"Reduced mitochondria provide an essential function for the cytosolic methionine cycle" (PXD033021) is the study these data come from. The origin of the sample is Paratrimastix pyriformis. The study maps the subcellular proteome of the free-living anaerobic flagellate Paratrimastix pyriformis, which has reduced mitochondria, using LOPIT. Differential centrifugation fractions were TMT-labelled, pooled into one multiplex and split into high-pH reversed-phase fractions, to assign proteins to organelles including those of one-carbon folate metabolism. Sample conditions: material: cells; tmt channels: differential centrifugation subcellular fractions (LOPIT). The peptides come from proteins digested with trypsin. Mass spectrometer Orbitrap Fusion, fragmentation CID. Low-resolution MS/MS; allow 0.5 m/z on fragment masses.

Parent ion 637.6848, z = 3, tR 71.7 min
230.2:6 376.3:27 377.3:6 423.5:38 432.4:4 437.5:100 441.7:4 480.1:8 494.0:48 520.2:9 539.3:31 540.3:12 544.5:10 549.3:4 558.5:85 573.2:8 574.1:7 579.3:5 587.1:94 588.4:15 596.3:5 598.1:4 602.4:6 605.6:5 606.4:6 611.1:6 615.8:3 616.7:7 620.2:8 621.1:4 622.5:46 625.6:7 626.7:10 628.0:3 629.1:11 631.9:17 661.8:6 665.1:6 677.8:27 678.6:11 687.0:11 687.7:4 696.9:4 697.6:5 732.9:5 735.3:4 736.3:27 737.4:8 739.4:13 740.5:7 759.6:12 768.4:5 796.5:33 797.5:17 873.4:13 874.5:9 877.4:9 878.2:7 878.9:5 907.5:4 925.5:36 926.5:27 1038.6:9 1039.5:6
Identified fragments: y1 at 376.3; y1 isotope at 377.3; b5^2+ at 437.5; b6^2+ at 494.0; y7^2+ at 520.2; y2 at 539.3; y2 isotope at 540.3; b7-H2O^2+ at 549.3; b7^2+ at 558.5; b3 at 573.2; b8^2+ at 587.1; y8^2+ at 588.4; parent-H2O^3+ at 631.9; b10-H2O^2+ at 677.8; b10^2+ at 687.0; b4 at 736.3; b4 isotope at 737.4; y4 at 739.4; y4 isotope at 740.5; b11-H2O^2+ at 759.6; b11^2+ at 768.4; y5 at 796.5; y5 isotope at 797.5; b5 at 873.4; b5 isotope at 874.5; y6-H2O at 907.5; y6 at 925.5; y6 isotope at 926.5; y7 at 1038.6; y7 isotope at 1039.5
Candidates:
  [TMT6plex]-SQQYHIEGVTYK[TMT6plex]: 99%
Chemical formula: C81[13C]8H137N19[15N]2O25; Share of listed intensity explained: 72%; Bond coverage: 8 of 11; Organism: Paratrimastix pyriformis; Neutral mass: 1910.033 Da